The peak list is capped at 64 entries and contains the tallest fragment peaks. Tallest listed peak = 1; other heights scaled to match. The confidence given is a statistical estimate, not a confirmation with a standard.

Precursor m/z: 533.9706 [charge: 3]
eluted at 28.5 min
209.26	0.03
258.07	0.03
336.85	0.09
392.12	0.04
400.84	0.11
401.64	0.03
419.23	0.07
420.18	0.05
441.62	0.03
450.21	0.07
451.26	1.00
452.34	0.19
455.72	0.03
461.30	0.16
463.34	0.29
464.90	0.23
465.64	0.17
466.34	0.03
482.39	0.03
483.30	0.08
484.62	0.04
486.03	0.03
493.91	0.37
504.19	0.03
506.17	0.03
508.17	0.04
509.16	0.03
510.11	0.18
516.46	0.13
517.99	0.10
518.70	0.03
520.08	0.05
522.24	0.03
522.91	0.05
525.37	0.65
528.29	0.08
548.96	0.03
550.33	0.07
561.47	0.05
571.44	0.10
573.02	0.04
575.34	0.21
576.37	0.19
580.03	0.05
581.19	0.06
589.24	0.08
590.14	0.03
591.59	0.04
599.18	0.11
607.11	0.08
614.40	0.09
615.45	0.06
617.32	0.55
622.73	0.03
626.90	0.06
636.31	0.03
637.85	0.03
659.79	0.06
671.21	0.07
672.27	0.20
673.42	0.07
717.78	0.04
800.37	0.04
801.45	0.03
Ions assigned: 336.85 = b4 2+; 400.84 = y4 2+ or b5 2+; 419.23 = b1; 451.26 = y1; 452.34 = y1 isotope; 464.90 = y5 2+; 465.64 = b6 2+; 493.91 = b7 2+; 516.46 = b2; 528.29 = precursor-H2O 3+; 575.34 = b8 2+; 614.40 = y2; 671.21 = y3; 672.27 = b4; 673.42 = b4 isotope
Top hit: [TMTpro]-NPGVQEGYK[TMTpro]
Estimated probability: 99%
Next best: none
Elemental formula: C59[13C]14H116N14[15N]4O21 | Theoretical neutral mass: 1598.8914 Da | Precursor mass error: -0.9 ppm | Bonds covered: 6 of 8 | Source protein: Bifunctional phosphoribosylaminoimidazole carboxylase/phosphoribosylaminoimidazole succinocarboxamide synthetase (Paics, Q9DCL9) | Taxon: Mus musculus | Order not shown by the fragments: G3-V4, Q5-E6

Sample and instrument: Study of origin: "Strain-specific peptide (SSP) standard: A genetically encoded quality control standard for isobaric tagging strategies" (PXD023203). Species of origin: Mus musculus. Recorded for this sample: material: liver; mixed channels: liver from 8 mouse strains (129S1/SvImJ, A/J, C57BL/6J, CAST/EiJ, NOD/ShiLtJ, NZO/HlLtJ, PWK/PhJ, WSB/EiJ). The peptides come from proteins digested with trypsin. The measurements used Orbitrap Eclipse as the mass spectrometer and CID for fragmentation. MS2 resolution: low (0.5 m/z tolerance).